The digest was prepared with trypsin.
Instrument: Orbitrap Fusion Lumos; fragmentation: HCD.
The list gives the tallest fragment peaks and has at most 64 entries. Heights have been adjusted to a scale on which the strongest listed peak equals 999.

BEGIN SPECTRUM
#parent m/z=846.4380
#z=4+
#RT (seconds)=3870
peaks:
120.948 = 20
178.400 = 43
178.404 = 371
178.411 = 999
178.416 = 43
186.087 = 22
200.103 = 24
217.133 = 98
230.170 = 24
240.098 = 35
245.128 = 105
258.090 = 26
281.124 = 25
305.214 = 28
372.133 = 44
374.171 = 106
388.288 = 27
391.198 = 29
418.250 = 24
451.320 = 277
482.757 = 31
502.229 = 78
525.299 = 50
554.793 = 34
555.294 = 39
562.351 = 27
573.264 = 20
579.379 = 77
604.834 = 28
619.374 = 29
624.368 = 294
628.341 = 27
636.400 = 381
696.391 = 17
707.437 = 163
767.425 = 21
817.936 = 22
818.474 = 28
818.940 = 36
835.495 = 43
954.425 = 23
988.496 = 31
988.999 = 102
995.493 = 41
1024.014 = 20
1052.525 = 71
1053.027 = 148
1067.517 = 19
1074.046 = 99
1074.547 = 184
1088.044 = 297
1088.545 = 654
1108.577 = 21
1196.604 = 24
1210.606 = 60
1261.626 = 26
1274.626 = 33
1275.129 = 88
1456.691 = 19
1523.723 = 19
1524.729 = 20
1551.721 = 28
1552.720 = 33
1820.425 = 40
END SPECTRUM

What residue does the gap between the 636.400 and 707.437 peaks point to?
That is a gap of 71.037, so it matches alanine (A) (residue mass 71.037).

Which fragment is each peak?
m/z 1088.545: b18^2 iso1
m/z 636.400: y3
m/z 1088.044: b18^2
m/z 624.368: b3
m/z 451.320: y1
m/z 707.437: y4
m/z 1053.027: y17^2
m/z 374.171: internal PFE
m/z 1275.129: b21^2 iso1
m/z 502.229: internal PFEQ
m/z 579.379: y2
m/z 1052.525: b17^2
m/z 525.299: b2
m/z 372.133: internal PC(+57.02)N
m/z 835.495: y5
m/z 995.493: b6
m/z 1274.626: b21^2
m/z 988.496: b15^2
m/z 619.374: y3-NH3
m/z 818.474: y5-NH3
m/z 604.834: y8^2
m/z 305.214: whole tag
m/z 562.351: y2-NH3
m/z 418.250: y5^2
m/z 200.103: internal AGA
m/z 817.936: b12^2
m/z 1108.577: b7
m/z 1024.014: b16^2
m/z 573.264: internal PFEQA

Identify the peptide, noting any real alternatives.
(+304.21)-GYVPC(+57.02)NILGEARPEDAGAPFEQAGQK(+304.21)
Probability: 0.99

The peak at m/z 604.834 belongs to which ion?
The identity of the m/z 604.834 peak is y8^2: the last 8 residues (PFEQAGQK), charge 2+.

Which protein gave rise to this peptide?
Epidermal growth factor receptor kinase substrate 8-like protein 2 (EPS8L2, Q9H6S3), residues 539 to 564.

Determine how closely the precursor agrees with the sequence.
Error -1.3 ppm vs. calculated m/z 846.4391.